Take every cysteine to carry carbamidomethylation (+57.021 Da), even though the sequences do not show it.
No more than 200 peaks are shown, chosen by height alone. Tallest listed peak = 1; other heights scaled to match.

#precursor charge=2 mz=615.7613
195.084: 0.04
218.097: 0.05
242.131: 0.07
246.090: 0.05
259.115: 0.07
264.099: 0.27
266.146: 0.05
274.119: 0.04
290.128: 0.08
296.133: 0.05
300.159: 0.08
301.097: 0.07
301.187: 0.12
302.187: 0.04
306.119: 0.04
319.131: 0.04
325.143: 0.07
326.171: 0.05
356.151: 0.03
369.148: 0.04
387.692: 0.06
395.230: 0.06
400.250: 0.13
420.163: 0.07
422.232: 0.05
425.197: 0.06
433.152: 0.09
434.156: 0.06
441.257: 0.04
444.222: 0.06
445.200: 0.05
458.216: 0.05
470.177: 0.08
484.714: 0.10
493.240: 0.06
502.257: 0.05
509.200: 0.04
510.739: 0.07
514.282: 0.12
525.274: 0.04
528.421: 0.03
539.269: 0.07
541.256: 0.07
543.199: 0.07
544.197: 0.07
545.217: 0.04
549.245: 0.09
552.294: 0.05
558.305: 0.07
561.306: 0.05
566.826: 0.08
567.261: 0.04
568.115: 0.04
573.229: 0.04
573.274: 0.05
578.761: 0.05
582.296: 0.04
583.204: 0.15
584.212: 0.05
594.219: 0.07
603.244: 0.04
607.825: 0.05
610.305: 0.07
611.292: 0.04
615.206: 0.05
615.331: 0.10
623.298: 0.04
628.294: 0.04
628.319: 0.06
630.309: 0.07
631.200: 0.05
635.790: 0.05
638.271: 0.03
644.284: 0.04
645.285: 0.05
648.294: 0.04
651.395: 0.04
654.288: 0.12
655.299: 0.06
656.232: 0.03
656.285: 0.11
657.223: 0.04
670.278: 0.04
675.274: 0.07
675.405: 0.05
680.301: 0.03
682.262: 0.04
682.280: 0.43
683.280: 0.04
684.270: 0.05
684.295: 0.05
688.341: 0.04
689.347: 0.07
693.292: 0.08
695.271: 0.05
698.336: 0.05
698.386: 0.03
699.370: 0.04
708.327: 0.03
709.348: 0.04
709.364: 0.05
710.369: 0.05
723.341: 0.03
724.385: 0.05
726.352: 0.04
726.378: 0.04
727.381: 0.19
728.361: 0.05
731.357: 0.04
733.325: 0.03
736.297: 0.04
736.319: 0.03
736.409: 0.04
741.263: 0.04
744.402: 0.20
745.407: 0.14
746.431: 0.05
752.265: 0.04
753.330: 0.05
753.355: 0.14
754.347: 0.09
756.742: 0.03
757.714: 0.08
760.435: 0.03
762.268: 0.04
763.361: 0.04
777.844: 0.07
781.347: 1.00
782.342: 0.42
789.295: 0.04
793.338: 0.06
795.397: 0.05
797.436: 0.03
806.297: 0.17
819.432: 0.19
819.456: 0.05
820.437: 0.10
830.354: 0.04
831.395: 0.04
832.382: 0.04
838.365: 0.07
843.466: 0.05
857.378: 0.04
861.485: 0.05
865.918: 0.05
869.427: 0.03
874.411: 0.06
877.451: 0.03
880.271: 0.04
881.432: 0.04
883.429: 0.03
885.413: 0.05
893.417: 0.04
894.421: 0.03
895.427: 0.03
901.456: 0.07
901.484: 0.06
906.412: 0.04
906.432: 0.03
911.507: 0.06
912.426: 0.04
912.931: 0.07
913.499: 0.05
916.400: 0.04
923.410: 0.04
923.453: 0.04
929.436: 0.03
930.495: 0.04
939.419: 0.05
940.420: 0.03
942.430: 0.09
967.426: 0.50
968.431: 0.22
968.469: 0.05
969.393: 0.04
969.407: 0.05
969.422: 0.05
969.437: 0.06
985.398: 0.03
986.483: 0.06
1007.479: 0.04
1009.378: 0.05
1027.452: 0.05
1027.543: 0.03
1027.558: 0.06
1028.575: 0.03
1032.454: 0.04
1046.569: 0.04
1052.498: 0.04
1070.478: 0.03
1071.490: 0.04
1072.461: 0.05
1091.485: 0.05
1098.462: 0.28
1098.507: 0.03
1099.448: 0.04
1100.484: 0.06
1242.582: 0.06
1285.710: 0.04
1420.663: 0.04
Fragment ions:
ion	m/z
y2 +MN	264.099
y4 +VW	549.245
b2 +HG	195.084
b3 +T	296.133
b6 +DDG	583.204
b7 +V	682.280
b8 +V	781.347
b9 +W	967.426
b10 +M	1098.462
y2-H2O	246.090
y3-NH3	433.152
b6 M+1	584.212
b7 M+1	683.280
b9 M+1	968.431
Rank 1: HGTDDGVVWMN
Est. probability: 99%
Formula: C52H75N15O18S
Calculated mass: 1229.5135 Da
Intensity explained: 24%
Observed mass: 1229.508 Da
Specificity: one end was not made by the enzyme
Stretches of unproven order: H1-G2, D4-G6

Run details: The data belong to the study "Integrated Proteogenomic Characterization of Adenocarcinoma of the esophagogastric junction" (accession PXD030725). Species: Homo sapiens. Recorded for this sample: material: esophagogastric junction tissue. Enzymatic digestion was performed using trypsin. These spectra were measured on autoflex.